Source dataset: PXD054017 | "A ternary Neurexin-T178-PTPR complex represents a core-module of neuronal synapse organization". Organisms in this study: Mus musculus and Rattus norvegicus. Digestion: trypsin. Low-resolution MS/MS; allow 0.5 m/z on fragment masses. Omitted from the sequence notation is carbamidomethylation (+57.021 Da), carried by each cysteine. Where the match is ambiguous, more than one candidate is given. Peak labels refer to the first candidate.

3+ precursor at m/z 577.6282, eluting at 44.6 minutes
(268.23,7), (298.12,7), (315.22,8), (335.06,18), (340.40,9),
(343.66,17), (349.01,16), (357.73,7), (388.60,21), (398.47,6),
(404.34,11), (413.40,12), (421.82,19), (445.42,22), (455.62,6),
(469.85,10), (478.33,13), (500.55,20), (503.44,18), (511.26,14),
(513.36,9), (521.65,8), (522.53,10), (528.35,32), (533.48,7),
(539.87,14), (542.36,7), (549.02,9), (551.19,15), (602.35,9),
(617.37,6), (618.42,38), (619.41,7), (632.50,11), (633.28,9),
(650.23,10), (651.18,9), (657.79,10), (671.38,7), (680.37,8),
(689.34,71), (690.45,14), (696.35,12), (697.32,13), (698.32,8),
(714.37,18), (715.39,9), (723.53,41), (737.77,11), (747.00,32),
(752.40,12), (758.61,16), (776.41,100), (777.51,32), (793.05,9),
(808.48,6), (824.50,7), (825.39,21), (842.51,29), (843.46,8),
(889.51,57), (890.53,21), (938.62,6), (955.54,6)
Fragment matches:
y4	503.44
y5 +D	618.42
y6 +A	689.34
y7 +S	776.41
y8 +L	889.51
y8++	445.42
y10++ +WQ	602.35
y12++ +NQ	723.53
b4	528.35
b5 +W	714.37
b5++	357.73
b6 +Q	842.51
b6++	421.82
b7 +L	955.54
b7++	478.33
b13++	793.05
y6-H2O	671.38
b2-H2O	268.23
b4-NH3	511.26
b5-H2O	696.35
b5-NH3	697.32
b6-H2O	824.50
b6-NH3	825.39
y3 or y7++	388.60
y5 isotope	619.41
y6 isotope	690.45
b5-NH3 isotope	698.32
b5 isotope	715.39
y7 isotope	777.51
b6 isotope	843.46
y8 isotope	890.53
Peptide call: (+27.99)-EKNQWQLSADDLKK
How sure: probable, 85%
Next best: something unlisted (unlikely, 15%)
Mods: formylation on the N-terminus | Formula: C75H119N21O26 | Bond coverage: 9 of 13 | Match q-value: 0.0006 | Stretches of unproven order: E1-K2, N3-Q4, D11-K13